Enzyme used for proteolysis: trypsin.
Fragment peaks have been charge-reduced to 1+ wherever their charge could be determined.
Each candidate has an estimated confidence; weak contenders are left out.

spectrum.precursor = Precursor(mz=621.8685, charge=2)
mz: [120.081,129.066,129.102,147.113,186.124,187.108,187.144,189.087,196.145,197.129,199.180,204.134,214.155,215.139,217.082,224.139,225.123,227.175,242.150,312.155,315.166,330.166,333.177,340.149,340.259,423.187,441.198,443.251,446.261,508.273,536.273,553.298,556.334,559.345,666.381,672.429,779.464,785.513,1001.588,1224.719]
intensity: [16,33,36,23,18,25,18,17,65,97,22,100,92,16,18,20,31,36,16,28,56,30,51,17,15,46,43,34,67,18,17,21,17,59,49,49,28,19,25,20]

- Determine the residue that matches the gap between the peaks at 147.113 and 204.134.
  Here the gap is 57.021, a match for glycine (G) with its residue mass of 57.021.

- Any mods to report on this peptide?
  Modifications to report: none.

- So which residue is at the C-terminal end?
  Residue: lysine (K).

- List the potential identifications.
  QIDTLIILEGK (secure, 99%)

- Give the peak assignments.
  129.102 [y1-H2O], 147.113 [y1], 186.124 [y2-H2O], 187.108 [y2-NH3], 187.144 [int(TL-CO)], 189.087 [int(DT-CO)], 197.129 [int(TL-H2O)], 199.180 [int(LI-CO)], 204.134 [y2], 214.155 [a2], 215.139 [int(TL)], 217.082 [int(DT)], 224.139 [b2-H2O], 225.123 [b2-NH3], 227.175 [int(LI)], 242.150 [b2], 312.155 [int(IDT-H2O)], 315.166 [y3-H2O], 330.166 [int(IDT)], 333.177 [y3], 340.149 [b3-NH3], 340.259 [int(LII)], 441.198 [b4-NH3], 443.251 [int(IDTL)], 446.261 [y4], 553.298 [b5-H2O], 559.345 [y5], 666.381 [b6-H2O], 672.429 [y6], 779.464 [b7-H2O], 785.513 [y7], 1001.588 [y9]

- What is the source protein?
  Proteasome assembly chaperone 1 (SFRICE_001663, A0A2H1VHJ9, Spodoptera frugiperda), residues 42 to 52 (shared; other genes: 1).

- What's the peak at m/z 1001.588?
  The peak at m/z 1001.588 is y9: the last 9 residues (DTLIILEGK), charge 1+.